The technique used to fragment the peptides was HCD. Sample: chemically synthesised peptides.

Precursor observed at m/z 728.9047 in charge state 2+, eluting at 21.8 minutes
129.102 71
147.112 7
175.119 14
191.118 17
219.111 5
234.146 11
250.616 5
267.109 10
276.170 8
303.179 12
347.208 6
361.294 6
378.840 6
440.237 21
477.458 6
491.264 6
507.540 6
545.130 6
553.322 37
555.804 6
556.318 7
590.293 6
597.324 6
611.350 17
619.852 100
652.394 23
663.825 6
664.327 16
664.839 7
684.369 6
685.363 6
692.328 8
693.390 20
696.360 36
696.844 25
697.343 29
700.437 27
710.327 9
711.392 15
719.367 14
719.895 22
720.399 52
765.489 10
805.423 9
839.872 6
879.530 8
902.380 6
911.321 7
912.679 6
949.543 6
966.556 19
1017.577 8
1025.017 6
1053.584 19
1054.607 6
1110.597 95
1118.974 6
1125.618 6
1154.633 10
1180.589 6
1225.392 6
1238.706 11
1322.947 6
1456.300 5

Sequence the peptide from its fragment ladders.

Precursor: m/z 728.9047; charge: 2+; neutral mass: 1455.795 Da.

The y-ion series, read from the C-terminus, with a start of 19.018 (water plus a proton):
y1 175.119: +156.101 = R
y2 303.179: +128.060 = Q
y3 440.237: +137.058 = H
y4 553.322: +113.085 = L/I
y5 652.394: +99.072 = V
y7 879.530: +227.136 = a gap consistent with A + R, or L/I + N, or Q + V
y8 966.556: +87.026 = S
y9 1053.584: +87.028 = S
y10 1110.597: +57.013 = G
y11 1238.706: +128.109 = K
Mass difference, last y ion to MH+: 218.10 = a gap consistent with A + F

b ladder as read from the N-terminus, with a proton (1.007) as the base:
b2 219.111: +218.104 = a gap consistent with A + F
b3 347.208: +128.097 = K
b5 491.264: +144.056 = a gap consistent with G + S
b7 692.328: +201.064 = a gap consistent with N + S
b8 805.423: +113.095 = L/I
b10 1017.577: +212.154 = a gap consistent with L/I + V
b11 1154.633: +137.056 = H
Gap from the last b ion to MH+ - H2O: 284.16 = a gap consistent with Q + R

Given the precursor mass, the b ion at 692.328 and the y ion at 879.530 break bonds that are 114.05 apart: N

Together the steps give {218.104}KGSSNLVLHQR, with each open stretch written as its mass. I and L are not distinguished.

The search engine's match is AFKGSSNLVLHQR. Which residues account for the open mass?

Gap 218.104 -> AF (218.106)
Peptide mass: 1455.795 Da (calculated).

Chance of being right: 0.99
Peaks accounted for: 175.119 (y1); 191.118 (a2); 219.111 (b2); 276.170 (int FK); 303.179 (y2); 347.208 (b3); 440.237 (y3); 491.264 (b5); 553.322 (y4); 555.804 (y10++); 611.350 (y11-NH3++); 619.852 (y11++); 652.394 (y5); 684.369 (y12-H2O++); 692.328 (b7); 693.390 (y12++); 719.895 (parent-H2O++); 720.399 (parent-NH3++); 805.423 (b8); 879.530 (y7); 966.556 (y8); 1017.577 (b10); 1053.584 (y9); 1110.597 (y10); 1154.633 (b11); 1238.706 (y11)